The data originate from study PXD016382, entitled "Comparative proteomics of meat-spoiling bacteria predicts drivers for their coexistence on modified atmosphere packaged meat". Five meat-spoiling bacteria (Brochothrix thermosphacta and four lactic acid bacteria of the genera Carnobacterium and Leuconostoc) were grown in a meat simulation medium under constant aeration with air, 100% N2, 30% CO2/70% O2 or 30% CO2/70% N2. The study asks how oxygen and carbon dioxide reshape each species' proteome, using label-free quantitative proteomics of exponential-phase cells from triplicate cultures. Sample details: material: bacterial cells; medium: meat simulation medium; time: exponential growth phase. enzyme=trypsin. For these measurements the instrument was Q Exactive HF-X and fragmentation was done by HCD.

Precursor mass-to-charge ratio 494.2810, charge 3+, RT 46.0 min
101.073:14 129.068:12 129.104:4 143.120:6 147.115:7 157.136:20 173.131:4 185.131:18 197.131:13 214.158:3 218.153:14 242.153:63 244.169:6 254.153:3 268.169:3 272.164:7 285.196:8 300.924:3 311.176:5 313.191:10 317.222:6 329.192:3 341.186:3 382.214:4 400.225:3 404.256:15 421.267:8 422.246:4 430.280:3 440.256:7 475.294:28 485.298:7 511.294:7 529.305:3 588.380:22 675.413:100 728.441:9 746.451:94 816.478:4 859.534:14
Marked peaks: y(1)-H2O at 129.104 | y(1) at 147.115 | a(2) at 173.131 | y(2) at 244.169
Best candidate: LSEQDIHISLTPK (tentative, 55%)
Measured neutral mass: 1479.821 Da